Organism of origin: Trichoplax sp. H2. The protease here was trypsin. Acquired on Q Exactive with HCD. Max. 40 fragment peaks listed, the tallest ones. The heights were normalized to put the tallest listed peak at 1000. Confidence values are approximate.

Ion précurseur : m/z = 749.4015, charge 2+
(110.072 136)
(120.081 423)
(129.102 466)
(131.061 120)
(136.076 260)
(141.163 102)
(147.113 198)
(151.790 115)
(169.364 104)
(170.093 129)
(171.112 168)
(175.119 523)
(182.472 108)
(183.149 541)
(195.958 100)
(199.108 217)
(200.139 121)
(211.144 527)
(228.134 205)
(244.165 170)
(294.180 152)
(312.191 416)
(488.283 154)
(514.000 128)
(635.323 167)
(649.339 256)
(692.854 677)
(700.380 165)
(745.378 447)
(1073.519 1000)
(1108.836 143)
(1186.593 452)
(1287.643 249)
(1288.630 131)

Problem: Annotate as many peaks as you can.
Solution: 175.119 y1 +R, 488.283 y4 +EAL, 745.378 y6 +QE, 1073.519 y9 +NDV, 1186.593 y10 +L, 1287.643 y11 +T, 692.854 y12^2 +P, 211.144 b2 +LP, 312.191 b3 +T, 635.323 y11-H2O^2, 294.180 b3-H2O, 183.149 a2, 171.112 int. PT-CO, 199.108 int. PT, 200.139 int. LN-CO, 228.134 int. LN

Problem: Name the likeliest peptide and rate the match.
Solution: LPTLNDVQEEALR, probability 99%

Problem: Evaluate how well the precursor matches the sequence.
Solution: m/z (calc) = 749.3990; error = +3.3 ppm.

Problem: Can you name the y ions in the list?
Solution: y1, y4, y6, y9, y10, y11 and y12.